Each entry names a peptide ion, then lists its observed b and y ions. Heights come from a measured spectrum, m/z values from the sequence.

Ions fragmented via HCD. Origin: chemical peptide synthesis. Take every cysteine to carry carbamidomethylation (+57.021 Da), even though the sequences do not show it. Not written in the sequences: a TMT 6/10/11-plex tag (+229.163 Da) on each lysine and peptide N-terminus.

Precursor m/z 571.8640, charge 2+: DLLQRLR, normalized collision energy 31
572.363 -- 999 "y4"
571.365 -- 220 "b3"
399.769 -- 50 "y6²⁺"
345.197 -- 40 "b1"
175.119 -- 30 "y1"
798.531 -- 30 "y6"
484.808 -- 10 "b6²⁺"
855.525 -- 10 "b5"
968.609 -- 10 "b6"

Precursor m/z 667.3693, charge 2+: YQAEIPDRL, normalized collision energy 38
721.372 -- 999 "b4"
288.203 -- 970 "y2"
834.456 -- 442 "b5"
500.283 -- 385 "y4"
393.234 -- 371 "b1"
613.367 -- 357 "y5"
521.292 -- 314 "b2"
592.329 -- 243 "b3"
1046.536 -- 214 "b7"
601.822 -- 171 "b8²⁺"
941.505 -- 143 "y8"
813.446 -- 100 "y7"
742.409 -- 57 "y6"
132.102 -- 14 "y1"
403.230 -- 14 "y3"

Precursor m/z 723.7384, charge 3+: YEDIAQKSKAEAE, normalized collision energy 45
637.303 -- 999 "b3"
393.234 -- 270 "b1"
522.276 -- 210 "b2"
750.387 -- 190 "b4"
821.424 -- 150 "b5"
863.467 -- 120 "y6"
949.483 -- 100 "b6"
776.435 -- 70 "y5"
766.956 -- 60 "y10²⁺"
710.414 -- 50 "y9²⁺"
148.060 -- 40 "y1"
653.874 -- 40 "b7²⁺"
219.098 -- 30 "y2"
610.866 -- 30 "y7²⁺"
674.895 -- 30 "y8²⁺"
697.390 -- 30 "b8²⁺"
824.470 -- 20 "y11²⁺"
888.991 -- 20 "y12²⁺"

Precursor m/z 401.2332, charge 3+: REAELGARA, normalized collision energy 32
374.215 -- 999 "y4"
487.299 -- 679 "y5"
443.253 -- 350 "b6²⁺"
358.200 -- 320 "b4²⁺"
478.772 -- 310 "b7²⁺"
616.341 -- 200 "y6"
258.161 -- 180 "b2²⁺"
687.378 -- 140 "y7"
193.639 -- 130 "b1²⁺"
317.193 -- 100 "y3"
414.742 -- 80 "b5²⁺"
816.421 -- 80 "y8"
246.156 -- 50 "y2"
293.679 -- 50 "b3²⁺"
715.394 -- 40 "b4"

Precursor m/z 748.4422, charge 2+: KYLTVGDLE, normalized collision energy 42
618.374 -- 999 "b7²⁺"
482.815 -- 689 "b4²⁺"
587.428 -- 270 "b1"
560.860 -- 190 "b6²⁺"
750.491 -- 160 "b2"
532.349 -- 130 "b5²⁺"
148.060 -- 120 "y1"
261.145 -- 120 "y2"
863.576 -- 120 "b3"
964.623 -- 90 "b4"
1235.740 -- 60 "b7"
1120.713 -- 30 "b6"
674.916 -- 10 "b8²⁺"

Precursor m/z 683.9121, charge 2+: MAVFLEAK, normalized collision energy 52
432.248 -- 999 "b2"
361.211 -- 959 "b1"
531.316 -- 430 "b3"
376.276 -- 190 "y1"
447.313 -- 150 "y2"
678.385 -- 140 "b4"
576.355 -- 50 "y3"
689.440 -- 30 "y4"
791.469 -- 30 "b5"
836.508 -- 20 "y5"
920.511 -- 10 "b6"

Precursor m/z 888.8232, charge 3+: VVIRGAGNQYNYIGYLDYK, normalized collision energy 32
701.394 -- 999 "b11²⁺"
539.339 -- 909 "y2"
782.925 -- 859 "b12²⁺"
987.535 -- 769 "y6"
839.467 -- 639 "b13²⁺"
654.366 -- 400 "y3"
1063.565 -- 390 "b17²⁺"
376.276 -- 350 "y1"
767.450 -- 330 "y4"
949.510 -- 290 "b15²⁺"
867.978 -- 270 "b14²⁺"
644.372 -- 210 "b10²⁺"
1100.619 -- 190 "y7"
562.841 -- 170 "b9²⁺"
930.513 -- 140 "y5"
1006.052 -- 130 "b16²⁺"
329.239 -- 110 "b1"
1168.615 -- 90 "y18²⁺"
428.307 -- 70 "b2"
498.811 -- 70 "b8²⁺"

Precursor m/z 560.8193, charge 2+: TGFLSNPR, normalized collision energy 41
535.308 -- 999 "b3"
272.172 -- 693 "y2"
648.392 -- 480 "b4"
175.119 -- 386 "y1"
735.424 -- 373 "b5"
388.239 -- 320 "b2"
849.467 -- 306 "b6"
790.421 -- 266 "y7"
331.218 -- 226 "b1"
473.247 -- 173 "y4"
586.331 -- 120 "y5"
386.215 -- 80 "y3"
733.399 -- 67 "y6"

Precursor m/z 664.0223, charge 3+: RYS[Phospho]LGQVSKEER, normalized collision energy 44
175.119 -- 999 "y1"
304.162 -- 569 "y2"
386.271 -- 290 "b1"
877.494 -- 130 "y5"
193.639 -- 120 "b1²⁺"
790.462 -- 70 "y4"
433.204 -- 50 "y3"
439.251 -- 50 "y5²⁺"
581.325 -- 50 "y8²⁺"
488.785 -- 40 "y6²⁺"
549.335 -- 40 "b2"
1161.642 -- 40 "y8"

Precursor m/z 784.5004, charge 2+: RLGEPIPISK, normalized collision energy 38
673.445 -- 999 "y4"
685.419 -- 599 "b4"
463.308 -- 390 "y2"
883.581 -- 380 "y6"
376.276 -- 360 "y1"
386.271 -- 280 "b1"
895.556 -- 170 "b6"
1182.729 -- 110 "y9"
556.377 -- 70 "b3"
1069.646 -- 70 "y8"
1105.693 -- 60 "b8"
1192.725 -- 60 "b9"
786.529 -- 50 "y5"
496.808 -- 40 "b7²⁺"
499.355 -- 40 "b2"
576.392 -- 30 "y3"
782.472 -- 30 "b5"

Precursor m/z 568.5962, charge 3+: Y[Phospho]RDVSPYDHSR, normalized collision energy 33
653.289 -- 999 "b8²⁺"
399.210 -- 729 "y3"
372.668 -- 430 "b3²⁺"
774.353 -- 330 "y6"
175.119 -- 190 "y1"
465.718 -- 160 "b5²⁺"
387.680 -- 110 "y6²⁺"
422.202 -- 100 "b4²⁺"
960.453 -- 90 "y8"
595.776 -- 70 "b7²⁺"
721.819 -- 70 "b9²⁺"
514.237 -- 60 "y4"
861.385 -- 60 "y7"
930.428 -- 60 "b5"
431.196 -- 50 "y7²⁺"
262.151 -- 40 "y2"
765.335 -- 40 "b10²⁺"
744.328 -- 30 "b3"

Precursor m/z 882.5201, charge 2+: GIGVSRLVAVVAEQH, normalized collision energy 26
804.985 -- 999 "b14²⁺"
156.077 -- 759 "y1"
740.956 -- 410 "b13²⁺"
484.215 -- 240 "y4"
1608.964 -- 230 "b14"
583.283 -- 190 "y5"
1480.905 -- 170 "b13"
1280.825 -- 140 "b11"
284.135 -- 130 "y2"
1181.757 -- 130 "b10"
753.389 -- 90 "y7"
1011.651 -- 90 "b8"
640.916 -- 80 "b11²⁺"
1351.862 -- 70 "b12"
676.435 -- 60 "b12²⁺"
400.276 -- 50 "b2"
682.352 -- 40 "y6"
413.178 -- 30 "y3"
556.366 -- 30 "b4"

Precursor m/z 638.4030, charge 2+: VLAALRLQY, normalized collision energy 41
584.397 -- 999 "b4"
513.360 -- 609 "b3"
329.239 -- 579 "b1"
947.567 -- 400 "y8"
442.323 -- 360 "b2"
427.295 -- 340 "b6²⁺"
697.481 -- 280 "b5"
834.483 -- 210 "y7"
763.446 -- 100 "y6"
547.866 -- 70 "b8²⁺"
182.081 -- 60 "y1"
579.325 -- 60 "y4"
310.140 -- 50 "y2"
692.409 -- 50 "y5"
483.837 -- 40 "b7²⁺"
423.224 -- 20 "y3"

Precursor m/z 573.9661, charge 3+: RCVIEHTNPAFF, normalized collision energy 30
620.327 -- 999 "b8²⁺"
704.372 -- 569 "b10²⁺"
313.155 -- 220 "y2"
668.853 -- 170 "b9²⁺"
166.086 -- 140 "y1"
512.782 -- 90 "b6²⁺"
563.305 -- 80 "b7²⁺"
777.906 -- 70 "b11²⁺"
481.245 -- 50 "y4"
444.252 -- 30 "b5²⁺"
887.497 -- 30 "b5"
758.454 -- 10 "b4"
1024.556 -- 10 "b6"